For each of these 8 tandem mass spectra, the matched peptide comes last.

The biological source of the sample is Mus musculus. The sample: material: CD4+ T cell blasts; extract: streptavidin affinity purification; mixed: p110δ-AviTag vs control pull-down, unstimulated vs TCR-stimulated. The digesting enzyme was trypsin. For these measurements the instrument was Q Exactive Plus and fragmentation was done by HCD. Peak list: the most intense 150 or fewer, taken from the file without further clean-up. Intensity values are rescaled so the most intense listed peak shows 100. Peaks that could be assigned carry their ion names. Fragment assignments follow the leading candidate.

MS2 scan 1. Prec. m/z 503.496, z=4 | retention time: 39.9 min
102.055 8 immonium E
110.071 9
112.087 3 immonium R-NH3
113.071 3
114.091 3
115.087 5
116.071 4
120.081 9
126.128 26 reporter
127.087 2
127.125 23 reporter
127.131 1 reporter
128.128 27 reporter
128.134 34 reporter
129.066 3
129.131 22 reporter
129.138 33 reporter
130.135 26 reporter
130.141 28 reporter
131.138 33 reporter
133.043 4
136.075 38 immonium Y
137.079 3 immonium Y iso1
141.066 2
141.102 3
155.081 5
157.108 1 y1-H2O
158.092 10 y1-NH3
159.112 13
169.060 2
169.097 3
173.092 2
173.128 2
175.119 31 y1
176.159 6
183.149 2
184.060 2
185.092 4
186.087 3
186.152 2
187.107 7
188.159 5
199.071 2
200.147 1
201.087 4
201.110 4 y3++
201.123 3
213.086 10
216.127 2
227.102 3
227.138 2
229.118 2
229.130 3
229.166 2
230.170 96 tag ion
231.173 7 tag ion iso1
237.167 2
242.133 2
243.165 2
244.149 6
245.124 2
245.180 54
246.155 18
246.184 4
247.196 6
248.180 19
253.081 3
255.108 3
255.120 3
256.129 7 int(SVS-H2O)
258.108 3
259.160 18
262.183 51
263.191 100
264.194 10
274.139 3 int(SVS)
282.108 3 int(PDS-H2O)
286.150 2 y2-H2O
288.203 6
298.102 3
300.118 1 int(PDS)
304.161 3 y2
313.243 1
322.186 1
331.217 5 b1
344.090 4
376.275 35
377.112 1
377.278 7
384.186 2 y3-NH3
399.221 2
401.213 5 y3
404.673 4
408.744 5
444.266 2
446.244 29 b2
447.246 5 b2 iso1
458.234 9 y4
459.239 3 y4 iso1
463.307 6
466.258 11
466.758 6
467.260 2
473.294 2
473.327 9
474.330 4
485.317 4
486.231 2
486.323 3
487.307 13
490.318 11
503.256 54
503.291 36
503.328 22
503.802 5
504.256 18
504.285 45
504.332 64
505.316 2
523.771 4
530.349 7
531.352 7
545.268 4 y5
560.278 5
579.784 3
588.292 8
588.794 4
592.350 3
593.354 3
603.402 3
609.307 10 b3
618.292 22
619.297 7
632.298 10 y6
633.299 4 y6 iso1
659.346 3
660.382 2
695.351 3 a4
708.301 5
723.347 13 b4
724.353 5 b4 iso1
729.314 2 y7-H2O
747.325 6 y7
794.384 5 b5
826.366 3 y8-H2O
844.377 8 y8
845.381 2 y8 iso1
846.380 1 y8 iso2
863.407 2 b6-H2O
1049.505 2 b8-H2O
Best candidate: [TMT6plex]-TDYNASVSVPDSSGPER via the M+1 peak
Confidence in the match: 99%
Calculated mass: 2008.9541 Da

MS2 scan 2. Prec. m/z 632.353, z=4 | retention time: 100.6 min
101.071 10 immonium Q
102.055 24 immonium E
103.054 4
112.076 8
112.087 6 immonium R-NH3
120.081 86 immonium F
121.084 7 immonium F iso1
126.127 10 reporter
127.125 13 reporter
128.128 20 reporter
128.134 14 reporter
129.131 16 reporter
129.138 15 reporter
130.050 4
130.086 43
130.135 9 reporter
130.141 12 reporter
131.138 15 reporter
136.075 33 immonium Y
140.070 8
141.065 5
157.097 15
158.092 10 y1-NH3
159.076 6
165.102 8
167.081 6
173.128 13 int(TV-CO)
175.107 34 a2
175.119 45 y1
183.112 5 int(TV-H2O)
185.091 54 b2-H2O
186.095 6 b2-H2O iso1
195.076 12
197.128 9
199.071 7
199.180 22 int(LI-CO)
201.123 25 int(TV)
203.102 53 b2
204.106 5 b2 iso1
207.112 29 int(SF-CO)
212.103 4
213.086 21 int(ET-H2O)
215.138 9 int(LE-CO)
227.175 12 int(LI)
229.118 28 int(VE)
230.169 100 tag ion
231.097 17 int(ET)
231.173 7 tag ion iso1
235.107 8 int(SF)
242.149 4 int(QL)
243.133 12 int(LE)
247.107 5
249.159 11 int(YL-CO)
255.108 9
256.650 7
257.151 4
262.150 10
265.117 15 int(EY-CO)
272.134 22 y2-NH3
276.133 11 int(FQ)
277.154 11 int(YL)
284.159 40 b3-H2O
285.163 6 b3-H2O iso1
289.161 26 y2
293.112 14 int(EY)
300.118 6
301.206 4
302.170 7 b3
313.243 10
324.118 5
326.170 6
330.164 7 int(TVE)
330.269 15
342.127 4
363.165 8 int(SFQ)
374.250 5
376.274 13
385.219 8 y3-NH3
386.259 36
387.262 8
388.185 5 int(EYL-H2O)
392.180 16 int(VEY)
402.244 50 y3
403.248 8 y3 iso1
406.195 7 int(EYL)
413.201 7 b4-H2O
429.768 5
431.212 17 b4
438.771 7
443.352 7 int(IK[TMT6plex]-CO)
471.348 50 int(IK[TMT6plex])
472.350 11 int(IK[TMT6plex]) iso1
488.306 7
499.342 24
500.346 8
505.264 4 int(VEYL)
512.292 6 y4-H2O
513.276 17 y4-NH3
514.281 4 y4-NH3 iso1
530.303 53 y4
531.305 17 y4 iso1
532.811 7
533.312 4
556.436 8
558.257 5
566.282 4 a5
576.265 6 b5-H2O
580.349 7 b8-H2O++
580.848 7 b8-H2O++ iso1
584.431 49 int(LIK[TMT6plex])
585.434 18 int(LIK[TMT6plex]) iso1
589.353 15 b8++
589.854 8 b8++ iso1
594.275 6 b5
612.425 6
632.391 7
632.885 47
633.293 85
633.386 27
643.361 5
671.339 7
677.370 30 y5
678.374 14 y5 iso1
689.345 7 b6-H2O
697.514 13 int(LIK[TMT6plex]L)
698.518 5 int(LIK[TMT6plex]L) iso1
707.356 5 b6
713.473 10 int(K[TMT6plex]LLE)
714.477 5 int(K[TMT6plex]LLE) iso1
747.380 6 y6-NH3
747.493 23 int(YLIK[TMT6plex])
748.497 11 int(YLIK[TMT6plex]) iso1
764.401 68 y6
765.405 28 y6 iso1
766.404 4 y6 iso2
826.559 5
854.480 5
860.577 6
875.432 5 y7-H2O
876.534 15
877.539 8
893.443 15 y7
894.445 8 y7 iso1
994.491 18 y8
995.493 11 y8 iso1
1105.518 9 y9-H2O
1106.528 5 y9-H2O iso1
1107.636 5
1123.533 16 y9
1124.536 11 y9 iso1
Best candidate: TTVEYLIK[TMT6plex]LLETESFQLNR
Confidence in the match: 99%
Calculated mass: 2525.3944 Da

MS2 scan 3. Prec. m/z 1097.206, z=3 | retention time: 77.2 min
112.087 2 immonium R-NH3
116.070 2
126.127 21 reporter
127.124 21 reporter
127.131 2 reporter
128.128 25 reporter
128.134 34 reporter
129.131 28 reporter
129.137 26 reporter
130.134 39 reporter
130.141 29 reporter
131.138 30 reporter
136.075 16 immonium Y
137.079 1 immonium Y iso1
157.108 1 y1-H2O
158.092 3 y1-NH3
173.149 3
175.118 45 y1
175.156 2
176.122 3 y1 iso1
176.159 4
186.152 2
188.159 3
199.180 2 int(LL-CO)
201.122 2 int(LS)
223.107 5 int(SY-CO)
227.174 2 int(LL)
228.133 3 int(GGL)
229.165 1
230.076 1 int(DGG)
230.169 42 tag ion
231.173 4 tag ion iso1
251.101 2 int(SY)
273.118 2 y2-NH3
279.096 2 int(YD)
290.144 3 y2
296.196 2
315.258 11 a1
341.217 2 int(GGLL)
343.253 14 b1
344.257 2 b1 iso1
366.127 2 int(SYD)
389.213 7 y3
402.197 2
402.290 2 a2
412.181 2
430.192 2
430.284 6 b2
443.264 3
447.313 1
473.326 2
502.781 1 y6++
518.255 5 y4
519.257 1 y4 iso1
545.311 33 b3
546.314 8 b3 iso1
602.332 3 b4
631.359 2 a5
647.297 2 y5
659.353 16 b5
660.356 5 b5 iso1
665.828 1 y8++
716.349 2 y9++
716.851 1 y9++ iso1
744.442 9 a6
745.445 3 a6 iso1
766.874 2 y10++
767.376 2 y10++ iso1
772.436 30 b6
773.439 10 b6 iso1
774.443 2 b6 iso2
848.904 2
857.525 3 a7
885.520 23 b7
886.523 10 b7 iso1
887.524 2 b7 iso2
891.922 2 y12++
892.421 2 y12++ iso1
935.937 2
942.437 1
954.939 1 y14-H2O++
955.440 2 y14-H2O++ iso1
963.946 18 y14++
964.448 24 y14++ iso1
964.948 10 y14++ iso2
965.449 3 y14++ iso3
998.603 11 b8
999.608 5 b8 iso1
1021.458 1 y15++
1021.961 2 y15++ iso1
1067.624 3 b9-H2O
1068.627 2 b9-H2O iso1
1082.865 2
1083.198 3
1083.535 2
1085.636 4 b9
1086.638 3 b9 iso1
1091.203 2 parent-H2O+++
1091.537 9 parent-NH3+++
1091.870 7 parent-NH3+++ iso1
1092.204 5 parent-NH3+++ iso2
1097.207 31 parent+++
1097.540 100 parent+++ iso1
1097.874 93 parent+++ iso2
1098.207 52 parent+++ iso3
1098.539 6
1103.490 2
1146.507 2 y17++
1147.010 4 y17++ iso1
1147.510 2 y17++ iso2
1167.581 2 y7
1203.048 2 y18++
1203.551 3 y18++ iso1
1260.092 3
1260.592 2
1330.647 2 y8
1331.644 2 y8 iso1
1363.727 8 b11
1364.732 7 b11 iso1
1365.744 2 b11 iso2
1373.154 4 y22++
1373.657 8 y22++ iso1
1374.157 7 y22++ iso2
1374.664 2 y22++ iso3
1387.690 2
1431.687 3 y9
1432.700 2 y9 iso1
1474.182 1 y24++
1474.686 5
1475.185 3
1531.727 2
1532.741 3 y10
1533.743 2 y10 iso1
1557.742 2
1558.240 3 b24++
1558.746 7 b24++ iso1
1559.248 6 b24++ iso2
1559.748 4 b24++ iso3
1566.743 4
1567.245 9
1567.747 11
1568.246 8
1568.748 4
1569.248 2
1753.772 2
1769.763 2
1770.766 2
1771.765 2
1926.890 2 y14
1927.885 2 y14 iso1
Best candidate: [TMT6plex]-LSDGGLLLSYDGSSYTTYM[Dioxidation]K[TMT6plex]EEVDR
Confidence in the match: 90%
Calculated mass: 3288.6113 Da

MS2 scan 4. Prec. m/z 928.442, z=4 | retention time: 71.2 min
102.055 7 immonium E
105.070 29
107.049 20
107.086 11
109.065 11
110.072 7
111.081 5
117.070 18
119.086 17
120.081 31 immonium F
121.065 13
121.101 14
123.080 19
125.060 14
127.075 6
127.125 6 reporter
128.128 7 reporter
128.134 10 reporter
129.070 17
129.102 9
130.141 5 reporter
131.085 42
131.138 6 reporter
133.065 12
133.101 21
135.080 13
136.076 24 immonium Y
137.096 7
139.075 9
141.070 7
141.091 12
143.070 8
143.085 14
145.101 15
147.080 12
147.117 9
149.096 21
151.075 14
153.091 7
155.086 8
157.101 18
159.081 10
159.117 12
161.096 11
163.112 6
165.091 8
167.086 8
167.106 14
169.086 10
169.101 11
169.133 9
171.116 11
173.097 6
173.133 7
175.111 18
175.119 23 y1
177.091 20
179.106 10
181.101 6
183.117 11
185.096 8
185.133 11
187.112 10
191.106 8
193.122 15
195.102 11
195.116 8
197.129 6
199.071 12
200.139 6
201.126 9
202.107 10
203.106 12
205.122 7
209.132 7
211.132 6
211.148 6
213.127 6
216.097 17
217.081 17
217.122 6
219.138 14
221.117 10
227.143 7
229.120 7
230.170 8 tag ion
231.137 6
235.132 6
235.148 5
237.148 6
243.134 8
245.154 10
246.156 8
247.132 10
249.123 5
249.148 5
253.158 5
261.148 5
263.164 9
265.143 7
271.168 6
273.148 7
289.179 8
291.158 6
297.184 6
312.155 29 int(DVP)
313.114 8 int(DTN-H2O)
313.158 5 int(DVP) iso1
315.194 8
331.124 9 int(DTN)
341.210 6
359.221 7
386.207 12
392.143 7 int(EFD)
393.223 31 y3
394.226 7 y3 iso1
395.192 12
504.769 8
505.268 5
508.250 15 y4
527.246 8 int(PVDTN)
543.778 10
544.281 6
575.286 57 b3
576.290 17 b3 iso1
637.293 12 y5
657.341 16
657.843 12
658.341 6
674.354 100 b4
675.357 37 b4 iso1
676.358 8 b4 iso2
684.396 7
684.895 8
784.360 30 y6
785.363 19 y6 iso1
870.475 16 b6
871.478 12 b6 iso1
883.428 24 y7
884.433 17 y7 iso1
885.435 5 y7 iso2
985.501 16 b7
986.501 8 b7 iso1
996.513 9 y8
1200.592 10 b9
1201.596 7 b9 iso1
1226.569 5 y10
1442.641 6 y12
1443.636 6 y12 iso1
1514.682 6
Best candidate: [TMT6plex]-ETDVPVDTNLIEFDTNYATDDDIVFEDFAR via the M+2 peak
Confidence in the match: 85%
Alternative assignments: [TMT6plex]-ETDVPVDTNLIEFDTN[Deamidated]YATDDDIVFEDFAR via the M+1 peak [5%]
A deamidated peptide is hard to tell from a heavier isotope of the unmodified one.
Calculated mass: 3707.7206 Da

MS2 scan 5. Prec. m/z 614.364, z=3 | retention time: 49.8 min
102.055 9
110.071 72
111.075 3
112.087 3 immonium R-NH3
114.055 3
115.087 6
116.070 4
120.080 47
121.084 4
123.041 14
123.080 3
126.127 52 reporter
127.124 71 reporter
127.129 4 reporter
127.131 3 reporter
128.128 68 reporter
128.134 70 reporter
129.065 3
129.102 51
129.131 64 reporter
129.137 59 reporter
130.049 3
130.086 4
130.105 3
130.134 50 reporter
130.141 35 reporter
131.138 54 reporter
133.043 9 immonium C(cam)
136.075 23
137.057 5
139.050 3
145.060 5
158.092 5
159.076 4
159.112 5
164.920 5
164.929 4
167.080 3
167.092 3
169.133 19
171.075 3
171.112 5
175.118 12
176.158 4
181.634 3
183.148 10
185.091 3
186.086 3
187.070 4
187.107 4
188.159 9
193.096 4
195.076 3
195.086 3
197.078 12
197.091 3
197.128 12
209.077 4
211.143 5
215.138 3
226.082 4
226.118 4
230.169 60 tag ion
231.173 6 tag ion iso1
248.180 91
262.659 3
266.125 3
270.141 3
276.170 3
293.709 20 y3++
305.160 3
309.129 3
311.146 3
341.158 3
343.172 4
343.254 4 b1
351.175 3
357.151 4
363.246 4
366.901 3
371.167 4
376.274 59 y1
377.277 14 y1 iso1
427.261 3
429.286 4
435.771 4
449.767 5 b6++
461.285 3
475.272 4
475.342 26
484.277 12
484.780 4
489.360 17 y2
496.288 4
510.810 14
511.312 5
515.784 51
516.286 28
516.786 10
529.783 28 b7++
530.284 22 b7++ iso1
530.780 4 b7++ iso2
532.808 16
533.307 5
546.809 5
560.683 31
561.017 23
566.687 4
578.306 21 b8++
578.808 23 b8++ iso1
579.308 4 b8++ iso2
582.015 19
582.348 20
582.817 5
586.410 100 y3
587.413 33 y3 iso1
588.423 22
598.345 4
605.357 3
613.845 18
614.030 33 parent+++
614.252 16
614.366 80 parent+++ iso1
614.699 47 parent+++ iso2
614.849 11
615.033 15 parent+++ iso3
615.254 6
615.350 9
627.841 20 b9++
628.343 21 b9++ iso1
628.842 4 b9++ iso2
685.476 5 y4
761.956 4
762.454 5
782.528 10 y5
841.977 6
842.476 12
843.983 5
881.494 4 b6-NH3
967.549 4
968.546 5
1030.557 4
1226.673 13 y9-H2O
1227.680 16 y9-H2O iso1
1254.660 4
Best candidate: [TMT6plex]-IRPNTSC[Carbamidomethyl]PVPIK[TMT6plex] via the M+1 peak
Confidence in the match: 99%
Calculated mass: 1839.0806 Da

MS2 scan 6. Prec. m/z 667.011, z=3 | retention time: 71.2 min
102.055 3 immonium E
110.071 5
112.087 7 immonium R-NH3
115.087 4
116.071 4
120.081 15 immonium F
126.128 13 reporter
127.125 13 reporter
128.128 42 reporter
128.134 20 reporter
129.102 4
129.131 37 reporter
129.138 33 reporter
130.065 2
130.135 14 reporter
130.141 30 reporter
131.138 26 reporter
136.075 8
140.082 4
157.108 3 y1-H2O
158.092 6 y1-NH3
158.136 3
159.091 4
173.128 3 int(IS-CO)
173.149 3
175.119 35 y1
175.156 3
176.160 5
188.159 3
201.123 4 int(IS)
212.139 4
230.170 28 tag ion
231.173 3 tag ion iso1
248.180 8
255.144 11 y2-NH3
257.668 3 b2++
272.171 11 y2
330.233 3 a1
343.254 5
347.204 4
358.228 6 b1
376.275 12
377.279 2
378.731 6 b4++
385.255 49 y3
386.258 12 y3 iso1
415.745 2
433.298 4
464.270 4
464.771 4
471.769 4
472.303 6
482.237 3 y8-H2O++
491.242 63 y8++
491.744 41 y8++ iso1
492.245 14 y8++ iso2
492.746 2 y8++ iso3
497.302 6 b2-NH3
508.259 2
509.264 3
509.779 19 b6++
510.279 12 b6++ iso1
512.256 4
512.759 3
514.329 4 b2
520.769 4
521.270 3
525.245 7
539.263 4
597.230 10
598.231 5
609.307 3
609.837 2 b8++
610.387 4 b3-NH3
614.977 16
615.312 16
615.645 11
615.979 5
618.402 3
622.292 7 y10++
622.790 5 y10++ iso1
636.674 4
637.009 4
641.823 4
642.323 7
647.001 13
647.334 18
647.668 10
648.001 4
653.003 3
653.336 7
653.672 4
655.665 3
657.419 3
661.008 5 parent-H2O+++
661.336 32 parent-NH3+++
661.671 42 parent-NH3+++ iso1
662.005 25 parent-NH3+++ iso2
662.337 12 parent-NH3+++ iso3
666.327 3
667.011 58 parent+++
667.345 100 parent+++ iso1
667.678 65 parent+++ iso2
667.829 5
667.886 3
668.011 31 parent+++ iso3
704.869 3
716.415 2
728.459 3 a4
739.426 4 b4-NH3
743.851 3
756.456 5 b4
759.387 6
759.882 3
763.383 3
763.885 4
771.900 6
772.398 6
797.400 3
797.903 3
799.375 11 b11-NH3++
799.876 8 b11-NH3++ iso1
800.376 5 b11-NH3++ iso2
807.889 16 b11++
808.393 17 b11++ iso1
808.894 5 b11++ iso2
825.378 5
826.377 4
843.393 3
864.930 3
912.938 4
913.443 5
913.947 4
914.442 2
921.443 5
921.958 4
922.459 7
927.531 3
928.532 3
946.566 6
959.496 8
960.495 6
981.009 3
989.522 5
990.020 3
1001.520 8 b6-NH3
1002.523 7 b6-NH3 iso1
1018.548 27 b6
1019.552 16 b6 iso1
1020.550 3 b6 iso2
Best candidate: [TMT6plex]-QRLEFDISVC[Carbamidomethyl]DLPR + a sodium ion in place of a proton (+21.982 Da) (site open)
Confidence in the match: 90%

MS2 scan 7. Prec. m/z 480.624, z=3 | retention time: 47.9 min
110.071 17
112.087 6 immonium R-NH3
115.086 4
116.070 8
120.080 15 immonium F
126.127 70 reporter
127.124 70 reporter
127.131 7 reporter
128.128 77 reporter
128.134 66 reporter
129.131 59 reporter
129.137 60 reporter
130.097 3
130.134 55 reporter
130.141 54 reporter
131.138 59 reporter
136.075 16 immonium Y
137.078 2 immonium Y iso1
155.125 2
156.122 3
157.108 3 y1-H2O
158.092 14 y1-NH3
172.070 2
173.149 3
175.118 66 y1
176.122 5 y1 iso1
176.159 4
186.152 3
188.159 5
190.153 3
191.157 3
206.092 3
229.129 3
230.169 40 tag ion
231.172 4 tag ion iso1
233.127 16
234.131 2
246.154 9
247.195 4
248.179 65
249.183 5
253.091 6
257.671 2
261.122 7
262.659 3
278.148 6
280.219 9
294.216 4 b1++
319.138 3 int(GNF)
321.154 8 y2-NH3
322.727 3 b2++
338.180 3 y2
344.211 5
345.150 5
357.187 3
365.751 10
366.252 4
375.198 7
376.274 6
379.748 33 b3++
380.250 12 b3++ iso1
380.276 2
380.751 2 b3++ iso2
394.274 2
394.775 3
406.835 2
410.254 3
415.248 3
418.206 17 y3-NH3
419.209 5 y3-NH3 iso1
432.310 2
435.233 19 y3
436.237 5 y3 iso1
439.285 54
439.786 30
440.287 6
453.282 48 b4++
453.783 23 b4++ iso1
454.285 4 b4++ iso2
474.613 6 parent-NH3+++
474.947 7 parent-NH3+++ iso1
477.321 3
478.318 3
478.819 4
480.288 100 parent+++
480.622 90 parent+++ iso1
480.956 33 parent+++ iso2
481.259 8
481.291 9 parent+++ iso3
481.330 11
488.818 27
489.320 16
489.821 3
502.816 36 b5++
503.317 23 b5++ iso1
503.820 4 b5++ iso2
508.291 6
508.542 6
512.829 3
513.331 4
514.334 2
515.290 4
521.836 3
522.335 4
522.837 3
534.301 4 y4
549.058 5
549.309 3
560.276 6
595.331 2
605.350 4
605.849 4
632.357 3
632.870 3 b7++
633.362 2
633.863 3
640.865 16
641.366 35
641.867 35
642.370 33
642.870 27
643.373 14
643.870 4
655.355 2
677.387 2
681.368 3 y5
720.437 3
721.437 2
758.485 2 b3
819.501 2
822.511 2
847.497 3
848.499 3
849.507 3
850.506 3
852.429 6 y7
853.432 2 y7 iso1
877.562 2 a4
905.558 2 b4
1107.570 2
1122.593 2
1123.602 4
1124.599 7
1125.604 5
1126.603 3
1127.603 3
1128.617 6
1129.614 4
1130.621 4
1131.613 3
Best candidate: [TMT6plex]-K[TMT6plex]GNFVPYR via the M+1 peak
Confidence in the match: 99%
Calculated mass: 1437.8498 Da

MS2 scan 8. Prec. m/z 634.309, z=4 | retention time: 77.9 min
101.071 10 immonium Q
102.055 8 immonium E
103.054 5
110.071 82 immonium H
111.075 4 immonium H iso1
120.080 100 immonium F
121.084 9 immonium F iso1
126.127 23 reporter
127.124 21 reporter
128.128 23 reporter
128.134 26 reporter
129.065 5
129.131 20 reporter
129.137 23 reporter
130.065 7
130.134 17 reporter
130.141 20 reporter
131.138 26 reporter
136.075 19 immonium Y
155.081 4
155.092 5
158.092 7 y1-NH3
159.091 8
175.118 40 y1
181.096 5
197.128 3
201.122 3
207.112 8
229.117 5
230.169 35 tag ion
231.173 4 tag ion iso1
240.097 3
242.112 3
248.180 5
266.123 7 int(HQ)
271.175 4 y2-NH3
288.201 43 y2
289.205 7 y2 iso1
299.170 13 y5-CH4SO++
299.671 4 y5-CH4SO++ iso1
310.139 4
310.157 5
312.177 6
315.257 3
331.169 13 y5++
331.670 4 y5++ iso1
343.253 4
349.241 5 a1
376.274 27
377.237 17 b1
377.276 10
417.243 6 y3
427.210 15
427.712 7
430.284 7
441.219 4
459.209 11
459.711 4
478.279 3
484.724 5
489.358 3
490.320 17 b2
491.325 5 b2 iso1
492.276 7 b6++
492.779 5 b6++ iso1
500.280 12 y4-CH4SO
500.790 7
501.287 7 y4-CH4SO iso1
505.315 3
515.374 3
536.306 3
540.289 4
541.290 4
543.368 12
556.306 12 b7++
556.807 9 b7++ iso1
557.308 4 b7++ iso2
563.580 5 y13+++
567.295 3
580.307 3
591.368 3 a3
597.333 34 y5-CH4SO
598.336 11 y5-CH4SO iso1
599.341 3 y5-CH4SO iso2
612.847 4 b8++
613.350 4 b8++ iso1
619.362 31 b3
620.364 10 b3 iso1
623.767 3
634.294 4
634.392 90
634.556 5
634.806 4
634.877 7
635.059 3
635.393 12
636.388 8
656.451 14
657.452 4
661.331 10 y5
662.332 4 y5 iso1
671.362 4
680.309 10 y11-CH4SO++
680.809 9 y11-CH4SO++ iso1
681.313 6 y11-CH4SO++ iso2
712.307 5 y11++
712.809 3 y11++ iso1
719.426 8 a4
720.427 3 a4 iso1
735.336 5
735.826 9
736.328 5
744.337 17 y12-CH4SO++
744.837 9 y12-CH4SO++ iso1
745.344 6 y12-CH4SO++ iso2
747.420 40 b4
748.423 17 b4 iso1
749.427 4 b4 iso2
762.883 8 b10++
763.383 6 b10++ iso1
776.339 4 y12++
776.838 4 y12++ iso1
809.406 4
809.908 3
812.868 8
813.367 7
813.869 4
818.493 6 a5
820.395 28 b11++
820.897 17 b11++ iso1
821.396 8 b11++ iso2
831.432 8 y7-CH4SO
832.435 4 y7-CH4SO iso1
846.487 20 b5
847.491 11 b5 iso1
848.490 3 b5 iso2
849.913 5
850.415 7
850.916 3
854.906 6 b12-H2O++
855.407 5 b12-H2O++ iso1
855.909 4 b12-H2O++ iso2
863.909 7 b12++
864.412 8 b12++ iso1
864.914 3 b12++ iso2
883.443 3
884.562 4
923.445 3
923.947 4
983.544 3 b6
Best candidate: [TMT6plex]-FLEQVHQLYDDSFPM[Oxidation]EIR and a sodium ion in place of a proton (+21.982 Da), position not fixed by the fragments
Confidence in the match: 85%